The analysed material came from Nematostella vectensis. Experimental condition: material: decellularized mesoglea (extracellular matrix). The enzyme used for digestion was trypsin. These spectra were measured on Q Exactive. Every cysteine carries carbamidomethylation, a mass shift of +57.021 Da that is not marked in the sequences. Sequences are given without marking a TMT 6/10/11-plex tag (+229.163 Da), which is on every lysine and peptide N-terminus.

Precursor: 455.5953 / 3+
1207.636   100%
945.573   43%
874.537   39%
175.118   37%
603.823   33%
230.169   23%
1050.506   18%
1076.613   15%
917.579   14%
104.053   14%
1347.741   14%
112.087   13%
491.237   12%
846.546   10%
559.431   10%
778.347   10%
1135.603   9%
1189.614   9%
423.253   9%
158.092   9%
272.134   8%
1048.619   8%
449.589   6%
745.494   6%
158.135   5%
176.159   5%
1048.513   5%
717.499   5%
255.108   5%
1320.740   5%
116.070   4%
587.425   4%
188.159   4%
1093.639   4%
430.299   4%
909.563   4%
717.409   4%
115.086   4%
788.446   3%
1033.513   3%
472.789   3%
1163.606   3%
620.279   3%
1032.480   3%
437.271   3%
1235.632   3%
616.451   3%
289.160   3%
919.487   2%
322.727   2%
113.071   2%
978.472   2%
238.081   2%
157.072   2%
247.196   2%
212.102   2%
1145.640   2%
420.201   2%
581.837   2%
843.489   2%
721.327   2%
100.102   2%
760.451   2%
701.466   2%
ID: KGTEAMNR, probability 0.99
Mods: only the fixed ones
Mass error: -0.5 ppm
Protein match: Large ribosomal subunit protein uL13 (NEMVEDRAFT_v1g188032, A7SBZ8)
Species: Nematostella vectensis
Precursor neutral mass: 1363.764 Da
Residues the ladder does not order: none
Fragment matches:
1207.636   100% [?]
945.573   43% [b5+]
874.537   39% [b4+]
175.118   37% [y1+]
603.823   33% [?]
230.169   23% [intact tag]
1050.506   18% [?]
1076.613   15% [b6+]
917.579   14% [a5+]
104.053   14% [immonium M]
1347.741   14% [?]
112.087   13% [immonium R-NH3]
491.237   12% [y4+]
846.546   10% [a4+]
559.431   10% [a1+]
778.347   10% [y7+]
1135.603   9% [?]
1189.614   9% [?]
423.253   9% [?]
158.092   9% [y1-NH3+]
272.134   8% [y2-NH3+]
1048.619   8% [a6+]
449.589   6% [p-H2O+++]
745.494   6% [b3+]
158.135   5% [?]
176.159   5% [?]
1048.513   5% [?]
717.499   5% [a3+]
255.108   5% [?]
1320.740   5% [?]
116.070   4% [?]
587.425   4% [b1+]
188.159   4% [?]
1093.639   4% [?]
430.299   4% [?]
909.563   4% [?]
717.409   4% [?]
115.086   4% [?]
788.446   3% [?]
1033.513   3% [?]
472.789   3% [?]
1163.606   3% [?]
620.279   3% [y5+]
1032.480   3% [?]
437.271   3% [?]
1235.632   3% [?]
616.451   3% [a2+]
289.160   3% [y2+]
919.487   2% [?]
322.727   2% [b2++]
113.071   2% [?]
978.472   2% [?]
238.081   2% [?]
157.072   2% [?]
247.196   2% [?]
212.102   2% [?]
1145.640   2% [?]
420.201   2% [y3+]
581.837   2% [?]
843.489   2% [?]
721.327   2% [y6+]
100.102   2% [?]
760.451   2% [?]
701.466   2% [?]